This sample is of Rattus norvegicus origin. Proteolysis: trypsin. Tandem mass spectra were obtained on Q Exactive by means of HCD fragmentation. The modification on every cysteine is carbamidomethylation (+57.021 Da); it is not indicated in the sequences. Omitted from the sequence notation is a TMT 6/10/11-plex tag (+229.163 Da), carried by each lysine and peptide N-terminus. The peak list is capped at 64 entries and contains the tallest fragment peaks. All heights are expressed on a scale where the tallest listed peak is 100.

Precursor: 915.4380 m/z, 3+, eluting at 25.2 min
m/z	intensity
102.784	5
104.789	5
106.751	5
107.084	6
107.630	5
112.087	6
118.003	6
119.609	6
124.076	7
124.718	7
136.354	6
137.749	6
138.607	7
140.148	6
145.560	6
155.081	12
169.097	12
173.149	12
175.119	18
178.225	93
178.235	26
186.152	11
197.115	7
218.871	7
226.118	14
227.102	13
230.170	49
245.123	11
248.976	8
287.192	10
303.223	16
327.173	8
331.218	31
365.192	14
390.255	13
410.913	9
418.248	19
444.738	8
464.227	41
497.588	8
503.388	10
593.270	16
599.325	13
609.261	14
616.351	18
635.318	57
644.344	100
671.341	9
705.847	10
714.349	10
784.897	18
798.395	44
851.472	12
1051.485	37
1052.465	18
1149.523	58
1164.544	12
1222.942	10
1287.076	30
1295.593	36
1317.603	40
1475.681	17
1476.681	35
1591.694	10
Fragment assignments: y1 at 175.119, y4 at 464.227, y5 at 593.270, y10 at 1052.465, y11 at 1149.523, y13 at 1317.603, y15 at 1475.681, b1 at 331.218, b2 at 418.248, b4 at 644.344, b9^2+ at 635.318, b11^2+ at 714.349, b13^2+ at 798.395, y2-NH3 at 245.123, a1 at 303.223, a2 at 390.255, a4 at 616.351, internal PG at 155.081, internal PA at 169.097, internal PQ at 226.118, internal PE at 227.102, imm(R-NH3) at 112.087, whole tag at 230.170
Candidate peptides:
#1 TSPEPQREDASPAPGTTAEEAMSR: strong, 90%
Elemental formula: C109[13C]4H183N32[15N]O44S; Calculated monoisotopic mass: 2743.2922 Da; Share of listed intensity explained: 53%; Order not fixed by the main ion series: P3-E4, P5-D9, A10-S11, P12-A13, G15-E19, A21-S23